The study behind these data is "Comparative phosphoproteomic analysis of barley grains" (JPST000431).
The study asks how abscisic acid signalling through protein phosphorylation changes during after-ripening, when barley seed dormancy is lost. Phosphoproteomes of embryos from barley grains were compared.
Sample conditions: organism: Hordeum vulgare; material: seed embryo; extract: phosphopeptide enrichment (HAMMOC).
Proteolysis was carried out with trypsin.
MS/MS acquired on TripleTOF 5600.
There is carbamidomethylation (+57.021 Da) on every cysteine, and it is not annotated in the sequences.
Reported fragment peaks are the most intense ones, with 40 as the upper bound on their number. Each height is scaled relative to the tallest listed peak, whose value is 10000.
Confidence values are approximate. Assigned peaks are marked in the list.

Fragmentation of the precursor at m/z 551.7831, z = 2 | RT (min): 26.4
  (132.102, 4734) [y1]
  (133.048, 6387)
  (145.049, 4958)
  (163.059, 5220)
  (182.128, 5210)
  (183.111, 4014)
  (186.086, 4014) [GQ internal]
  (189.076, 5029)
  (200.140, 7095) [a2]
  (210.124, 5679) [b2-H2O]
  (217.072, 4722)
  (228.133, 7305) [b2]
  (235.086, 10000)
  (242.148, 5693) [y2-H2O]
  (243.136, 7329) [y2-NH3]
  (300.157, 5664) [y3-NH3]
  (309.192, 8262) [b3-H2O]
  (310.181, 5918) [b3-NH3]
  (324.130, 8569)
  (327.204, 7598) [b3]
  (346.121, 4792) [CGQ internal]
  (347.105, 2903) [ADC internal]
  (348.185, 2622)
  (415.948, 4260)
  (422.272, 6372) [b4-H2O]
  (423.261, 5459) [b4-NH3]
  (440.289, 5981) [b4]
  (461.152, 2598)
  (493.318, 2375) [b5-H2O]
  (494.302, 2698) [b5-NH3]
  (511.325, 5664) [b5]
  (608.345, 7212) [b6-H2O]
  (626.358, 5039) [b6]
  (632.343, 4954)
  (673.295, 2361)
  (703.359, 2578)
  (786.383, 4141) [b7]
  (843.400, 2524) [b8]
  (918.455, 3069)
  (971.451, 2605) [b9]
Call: QVVIADCGQL
Confidence in the match: 99%
Runners-up: none close
Molecular formula: C46H79N13O16S
Monoisotopic mass: 1101.5488 Da
Bonds covered: 8 of 9
Neutral mass: 1101.552 Da
Residues the ladder does not order: Q1-V2